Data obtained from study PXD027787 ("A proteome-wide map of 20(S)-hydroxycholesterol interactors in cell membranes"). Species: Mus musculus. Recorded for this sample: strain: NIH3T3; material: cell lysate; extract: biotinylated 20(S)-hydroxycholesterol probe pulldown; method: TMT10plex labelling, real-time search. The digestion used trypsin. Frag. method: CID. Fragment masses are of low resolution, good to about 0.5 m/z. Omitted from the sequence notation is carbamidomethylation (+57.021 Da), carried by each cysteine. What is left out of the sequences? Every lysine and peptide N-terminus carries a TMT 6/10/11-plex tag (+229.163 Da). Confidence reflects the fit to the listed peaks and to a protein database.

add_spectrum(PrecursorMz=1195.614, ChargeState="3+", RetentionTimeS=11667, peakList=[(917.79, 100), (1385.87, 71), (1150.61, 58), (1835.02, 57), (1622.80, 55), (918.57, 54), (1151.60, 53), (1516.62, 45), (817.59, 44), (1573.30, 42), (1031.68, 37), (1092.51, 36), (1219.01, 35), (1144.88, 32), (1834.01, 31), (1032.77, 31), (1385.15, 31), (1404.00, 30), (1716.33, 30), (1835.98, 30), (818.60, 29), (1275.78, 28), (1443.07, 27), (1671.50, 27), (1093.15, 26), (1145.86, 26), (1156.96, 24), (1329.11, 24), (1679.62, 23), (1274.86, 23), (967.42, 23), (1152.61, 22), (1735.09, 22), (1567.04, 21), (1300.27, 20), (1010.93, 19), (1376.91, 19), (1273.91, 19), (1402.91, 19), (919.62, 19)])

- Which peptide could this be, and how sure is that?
  IVLFDTLLEEYSVPNKDNQEESGMEAR - 99%

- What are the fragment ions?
  1150.61	y10
1622.80	y12
1834.01	y14
917.79	y14(2+)
967.42	y15(2+)
1092.51	y17(2+)
1156.96	y18(2+)
1385.15	y22(2+)
817.59	b5
1031.68	b7
1144.88	b8
1273.91	b9
1402.91	b10
1404.00	b20(2+)
1010.93	y16(2+) or y24(3+)
818.60	b5+i
1032.77	b7+i
1145.86	b8+i
1151.60	y10+i

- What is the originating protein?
  CAAX prenyl protease 1 homolog (Zmpste24, Q80W54), residues 277 to 303.

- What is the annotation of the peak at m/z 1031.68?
  The ion b7 accounts for m/z 1031.68: the first 7 residues (IVLFDTL), charge 1+.